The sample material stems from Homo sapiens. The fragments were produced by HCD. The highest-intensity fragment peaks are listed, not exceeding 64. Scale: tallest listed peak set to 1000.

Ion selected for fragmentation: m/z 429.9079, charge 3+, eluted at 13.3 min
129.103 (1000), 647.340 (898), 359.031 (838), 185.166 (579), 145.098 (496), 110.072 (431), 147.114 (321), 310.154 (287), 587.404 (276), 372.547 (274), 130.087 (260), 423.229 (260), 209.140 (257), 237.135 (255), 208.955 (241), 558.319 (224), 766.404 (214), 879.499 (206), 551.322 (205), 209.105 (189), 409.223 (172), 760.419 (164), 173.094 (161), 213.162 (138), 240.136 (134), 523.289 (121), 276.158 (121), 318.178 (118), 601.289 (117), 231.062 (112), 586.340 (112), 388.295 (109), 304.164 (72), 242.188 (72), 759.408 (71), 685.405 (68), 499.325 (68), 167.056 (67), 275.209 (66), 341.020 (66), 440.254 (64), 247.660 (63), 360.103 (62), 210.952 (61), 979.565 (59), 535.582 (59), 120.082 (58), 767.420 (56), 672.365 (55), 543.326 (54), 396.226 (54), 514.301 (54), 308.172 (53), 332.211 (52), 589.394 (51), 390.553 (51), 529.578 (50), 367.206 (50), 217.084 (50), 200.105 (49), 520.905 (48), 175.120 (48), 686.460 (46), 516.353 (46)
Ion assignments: y1 (147.11), y2 (276.16), y3 (423.23), y4 (551.32), y7 (879.50), y7++ (440.25), y9++ (558.32), y9+++ (372.55), y10+++ (396.23), b2 (173.09), b3 (310.15), b4 (409.22), y1-H2O (129.10), y1-NH3 (130.09), a2 (145.10), AHV internal (308.17), imm. H (110.07), imm. F (120.08)
Sequence: TAHVLSQKFEK
ID confidence: very strong
Mods: none; Chemical formula: C58H94N16O17; Source protein: Olfactomedin-4 (OLFM4, Q6UX06); Protein positions: 105-115; Taxon: Homo sapiens; Order not fixed by the main ion series: L5-Q7